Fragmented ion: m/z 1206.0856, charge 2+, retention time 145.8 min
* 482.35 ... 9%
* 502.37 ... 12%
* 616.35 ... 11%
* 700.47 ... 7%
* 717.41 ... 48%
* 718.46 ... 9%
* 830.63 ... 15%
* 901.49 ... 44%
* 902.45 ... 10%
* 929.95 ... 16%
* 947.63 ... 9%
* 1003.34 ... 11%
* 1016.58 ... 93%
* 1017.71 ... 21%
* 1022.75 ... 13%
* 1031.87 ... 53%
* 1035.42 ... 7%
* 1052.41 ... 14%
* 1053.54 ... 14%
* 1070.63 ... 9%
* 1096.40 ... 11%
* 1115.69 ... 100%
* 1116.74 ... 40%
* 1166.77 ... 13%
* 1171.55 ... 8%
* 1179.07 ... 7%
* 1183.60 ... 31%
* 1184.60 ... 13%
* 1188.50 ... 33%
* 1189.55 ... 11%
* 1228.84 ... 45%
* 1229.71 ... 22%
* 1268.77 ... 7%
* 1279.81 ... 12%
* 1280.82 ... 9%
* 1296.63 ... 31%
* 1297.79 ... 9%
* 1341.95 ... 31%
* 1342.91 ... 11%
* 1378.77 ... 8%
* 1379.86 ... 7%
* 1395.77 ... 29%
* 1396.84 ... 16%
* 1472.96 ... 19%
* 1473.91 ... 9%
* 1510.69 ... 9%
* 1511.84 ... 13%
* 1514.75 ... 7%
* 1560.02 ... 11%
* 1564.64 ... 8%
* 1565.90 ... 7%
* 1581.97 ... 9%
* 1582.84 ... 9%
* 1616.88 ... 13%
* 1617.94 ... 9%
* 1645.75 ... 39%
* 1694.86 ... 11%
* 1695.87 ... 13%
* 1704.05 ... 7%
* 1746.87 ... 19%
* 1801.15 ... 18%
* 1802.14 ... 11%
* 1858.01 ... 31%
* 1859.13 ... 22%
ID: [Carbamidomethyl]-YEGFGPSGSMLIVDALTNNVNR
Match probability: 0.35
Not ruled out: YE[Carbamidomethyl]GFGPSGSMLIVDALTNNVNR - 0.30; other - 0.35
Neutral mass: 2410.157 Da
Matched peaks for the leading candidate: y4 502.37 | y5 616.35 | y6-NH3 700.47 | y6 717.41 | y6 M+1 718.46 | y7 830.63 | y8 901.49 | y8 M+1 902.45 | y18²⁺ 929.95 | y19²⁺ 1003.34 | y9 1016.58 | y9 M+1 1017.71 | y20-H2O²⁺ 1022.75 | y20²⁺ 1031.87 | b10-H2O 1052.41 | b10 1070.63 | y21²⁺ 1096.40 | y10 1115.69 | y10 M+1 1116.74 | b11 1183.60 | b11 M+1 1184.60 | y11 1228.84 | y11 M+1 1229.71 | a12 1268.77 | b12 1296.63 | b12 M+1 1297.79 | y12 1341.95 | y12 M+1 1342.91 | b13 1395.77 | b13 M+1 1396.84 | y13 1472.96 | y13 M+1 1473.91 | b14 1510.69 | y14 1560.02 | b15 1581.97 | b15 M+1 1582.84 | y15 1616.88 | y15 M+1 1617.94 | b16 1694.86 | b16 M+1 1695.87 | y16 1704.05 | y17 1801.15 | y17 M+1 1802.14 | y18 1858.01 | y18 M+1 1859.13

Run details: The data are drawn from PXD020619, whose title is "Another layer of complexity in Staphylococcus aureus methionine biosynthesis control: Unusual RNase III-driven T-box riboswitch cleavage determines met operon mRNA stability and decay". organism=Staphylococcus aureus subsp. aureus str. Newman. Conditions of this sample: strain: Newman; material: cells; medium: chemically defined medium without methionine; treatment: methionine addition after methionine deprivation; dose: 10 mM methionine; time: 240 min after methionine addition; method: Orbitrap Elite, label-free. enzyme=trypsin. Precursors were fragmented using CID. Low-resolution MS/MS; allow 0.5 m/z on fragment masses.